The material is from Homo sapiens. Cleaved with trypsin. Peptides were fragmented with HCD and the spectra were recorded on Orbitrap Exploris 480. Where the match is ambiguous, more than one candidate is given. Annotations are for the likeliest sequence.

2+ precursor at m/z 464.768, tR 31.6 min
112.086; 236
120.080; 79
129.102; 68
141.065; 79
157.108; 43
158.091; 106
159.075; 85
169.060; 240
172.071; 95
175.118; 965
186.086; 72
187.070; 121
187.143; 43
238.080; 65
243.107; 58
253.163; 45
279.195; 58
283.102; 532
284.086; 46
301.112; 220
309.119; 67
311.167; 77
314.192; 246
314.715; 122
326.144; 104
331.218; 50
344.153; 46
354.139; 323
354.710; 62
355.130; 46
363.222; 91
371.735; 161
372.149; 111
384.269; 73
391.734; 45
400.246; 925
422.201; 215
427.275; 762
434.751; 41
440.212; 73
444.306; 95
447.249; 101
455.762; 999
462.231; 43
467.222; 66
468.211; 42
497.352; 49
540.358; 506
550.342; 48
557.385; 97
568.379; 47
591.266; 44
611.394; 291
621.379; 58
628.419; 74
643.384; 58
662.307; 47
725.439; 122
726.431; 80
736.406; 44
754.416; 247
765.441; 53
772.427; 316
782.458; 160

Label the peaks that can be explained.
175.118  y1 +R
331.218  y2 +R
444.306  y3 +L
557.385  y4 +L
279.195  y4^2
628.419  y5 +A
314.715  y5^2
371.735  y6^2 +N
400.246  y7^2 +G
187.070  b2 +EG
301.112  b3 +N
372.149  b4 +A
754.416  b7 +LLR
157.108  y1-H2O
158.091  y1-NH3
314.192  y2-NH3
427.275  y3-NH3
540.358  y4-NH3
611.394  y5-NH3
725.439  y6-NH3
363.222  y6-NH3^2
782.458  y7-NH3
391.734  y7-NH3^2
169.060  b2-H2O
283.102  b3-H2O
284.086  b3-NH3
354.139  b4-H2O
467.222  b5-H2O
468.211  b5-NH3
736.406  b7-H2O
159.075  a2
344.153  a4
455.762  parent-H2O^2
172.071  internal GN
186.086  internal NA
243.107  internal GNA
112.086  imm R-NH3

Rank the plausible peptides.
1. EGNALLRR, probability 0.99

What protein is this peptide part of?
Small ribosomal subunit protein uS4 (RPS9, P46781), residues 73 to 80.